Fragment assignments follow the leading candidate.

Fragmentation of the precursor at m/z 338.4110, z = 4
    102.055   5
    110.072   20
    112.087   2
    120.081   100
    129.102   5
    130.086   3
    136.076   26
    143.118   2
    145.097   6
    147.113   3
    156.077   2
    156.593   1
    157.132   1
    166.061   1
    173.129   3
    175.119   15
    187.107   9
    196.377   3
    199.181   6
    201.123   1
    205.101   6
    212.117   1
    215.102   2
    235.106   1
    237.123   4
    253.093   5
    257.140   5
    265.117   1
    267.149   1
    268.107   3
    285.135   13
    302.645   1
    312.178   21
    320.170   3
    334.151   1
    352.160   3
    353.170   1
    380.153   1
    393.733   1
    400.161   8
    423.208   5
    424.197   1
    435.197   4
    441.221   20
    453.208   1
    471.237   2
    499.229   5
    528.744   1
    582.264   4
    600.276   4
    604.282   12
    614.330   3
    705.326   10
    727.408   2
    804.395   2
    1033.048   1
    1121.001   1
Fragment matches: 120.081 [imm F]; 136.076 [imm Y]; 312.178 [y2]; 441.221 [y3]; 110.072 [imm H]; 175.119 [y1]; 285.135 [int FH]; 604.282 [y4]; 705.326 [y5]; 187.107 [int DV-CO]; 400.161 [int FHD]; 253.093 [int HD]; 102.055 [imm E]; 423.208 [y3-H2O]; 257.140 [int FH-CO]; 499.229 [int FHDV]; 352.160 [int HDV]; 173.129 [int VT-CO]; 215.102 [int DV]; 112.087 [imm R-NH3]; 804.395 [y6]; 334.151 [precursor-NH3++++]; 201.123 [int VT]; 528.744 [y8++]; 302.645 [y4++]; 353.170 [y5++]; 453.208 [int HDVT]; 267.149 [a2]; 156.593 [y2++]; 265.117 [b4-H2O++]; 424.197 [y3-NH3]
ID: FFHDVTYEHR [confident, 99%]
Elemental formula: C63H83N17O17; Calculated monoisotopic mass: 1349.6153 Da; Precursor error: -0.3 ppm; Matched intensity: 80%; Protein match: Uncharacterized protein (SMACR_01347, A0A8S8ZUU1); Position in protein: 442-451; Organism: Sordaria macrospora; Precursor neutral mass: 1349.615 Da; Order not shown by the fragments: H3-D4

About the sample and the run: The sample derives from Sordaria macrospora. Sample details: strain: R19027 (wild type); genotype: wild type; genome: PRJNA391581; material: mycelium; time: 7 days; medium: BMM liquid medium; method: trypsin digestion, pH 8. Digestion was done with trypsin.